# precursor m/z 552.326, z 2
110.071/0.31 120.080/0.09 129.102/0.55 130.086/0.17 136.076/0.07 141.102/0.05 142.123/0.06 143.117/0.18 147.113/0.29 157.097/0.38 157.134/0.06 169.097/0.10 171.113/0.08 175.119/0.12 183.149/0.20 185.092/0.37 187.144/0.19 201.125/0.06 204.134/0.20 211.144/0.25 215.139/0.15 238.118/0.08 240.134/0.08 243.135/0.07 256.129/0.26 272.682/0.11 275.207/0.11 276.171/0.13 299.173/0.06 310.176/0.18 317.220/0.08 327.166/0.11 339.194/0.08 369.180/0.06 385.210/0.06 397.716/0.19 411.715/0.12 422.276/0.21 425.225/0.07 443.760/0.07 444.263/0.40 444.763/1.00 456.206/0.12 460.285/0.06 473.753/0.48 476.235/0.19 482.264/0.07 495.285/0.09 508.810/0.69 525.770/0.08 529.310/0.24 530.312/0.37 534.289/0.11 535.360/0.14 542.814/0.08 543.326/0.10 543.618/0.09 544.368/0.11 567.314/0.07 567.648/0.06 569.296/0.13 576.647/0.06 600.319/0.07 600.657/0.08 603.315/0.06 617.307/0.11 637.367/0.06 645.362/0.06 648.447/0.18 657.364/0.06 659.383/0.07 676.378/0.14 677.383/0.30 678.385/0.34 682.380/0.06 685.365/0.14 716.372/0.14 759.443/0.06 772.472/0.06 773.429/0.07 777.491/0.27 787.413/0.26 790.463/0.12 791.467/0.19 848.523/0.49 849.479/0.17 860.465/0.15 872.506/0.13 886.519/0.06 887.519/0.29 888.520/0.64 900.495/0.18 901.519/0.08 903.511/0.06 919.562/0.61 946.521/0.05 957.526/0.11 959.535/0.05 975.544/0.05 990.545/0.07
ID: SPAAEIIFKK (99%)
Modifications: none
Molecular formula: C52H86N12O14
Calculated monoisotopic mass: 1102.6386 Da
Species: Akkermansia muciniphila
Residues whose order the peaks leave open: none
Assignments:
147.113 y1
275.207 y2
422.276 y3
535.360 y4
648.447 y5
777.491 y6
848.523 y7
919.562 y8
460.285 y8^2
508.810 y9^2
185.092 b2
256.129 b3
327.166 b4
456.206 b5
569.296 b6
682.380 b7
129.102 y1-H2O
130.086 y1-NH3
238.118 b3-H2O
157.097 a2
299.173 a4
543.326 precursor-H2O^2
240.134 internal PAA
369.180 internal PAAE
385.210 internal AAEI
482.264 internal PAAEI
120.080 imm F
Another precursor seems to contribute: RISMEVALGK [z=2] - y2 204.134, y3 317.220, b5 617.307, b6 716.372, b7 787.413, b8 900.495

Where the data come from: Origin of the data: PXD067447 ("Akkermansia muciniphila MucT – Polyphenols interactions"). The sample was sourced from Akkermansia muciniphila ATCC BAA-835. Conditions of this sample: strain: MucT (ATCC BAA-835); material: cells; medium: basal medium; treatment: vehicle control; time: 21 h. Protease used: trypsin. Instrument: Orbitrap Exploris 480 (fragmentation by HCD).